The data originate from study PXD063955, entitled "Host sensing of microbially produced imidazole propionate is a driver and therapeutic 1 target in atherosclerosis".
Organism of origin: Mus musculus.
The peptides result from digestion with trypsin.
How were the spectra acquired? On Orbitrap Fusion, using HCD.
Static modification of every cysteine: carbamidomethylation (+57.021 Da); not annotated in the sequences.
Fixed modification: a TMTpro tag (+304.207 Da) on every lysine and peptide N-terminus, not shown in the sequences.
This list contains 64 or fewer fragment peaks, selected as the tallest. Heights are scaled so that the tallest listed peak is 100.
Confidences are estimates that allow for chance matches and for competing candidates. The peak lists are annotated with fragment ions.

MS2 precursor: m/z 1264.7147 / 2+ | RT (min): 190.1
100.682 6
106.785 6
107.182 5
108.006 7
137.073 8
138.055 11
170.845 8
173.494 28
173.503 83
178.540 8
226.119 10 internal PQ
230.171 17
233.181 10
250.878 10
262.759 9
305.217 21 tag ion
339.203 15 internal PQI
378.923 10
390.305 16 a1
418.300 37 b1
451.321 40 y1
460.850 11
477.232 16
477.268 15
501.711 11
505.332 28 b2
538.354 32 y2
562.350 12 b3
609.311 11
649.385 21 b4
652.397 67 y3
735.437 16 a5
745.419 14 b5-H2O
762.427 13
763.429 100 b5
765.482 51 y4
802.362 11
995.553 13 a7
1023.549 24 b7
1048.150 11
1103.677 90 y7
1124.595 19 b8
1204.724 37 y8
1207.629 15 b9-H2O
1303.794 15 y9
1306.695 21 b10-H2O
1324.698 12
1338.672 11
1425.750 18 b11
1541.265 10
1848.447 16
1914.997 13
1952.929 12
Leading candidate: LSGSNPYTTVTPQIINSK (99%)
Mods: only the fixed ones
Formula: C100[13C]14H188N24[15N]4O35
Precursor error: +0.2 ppm
Intensity explained: 65%
Bond coverage: 14 of 17
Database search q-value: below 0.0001
Protein: Alpha-actinin-4 (Actn4, P57780)
Species: Mus musculus
Precursor neutral mass: 2527.415 Da
Residues whose order the peaks leave open: P6-Y7, P12-I14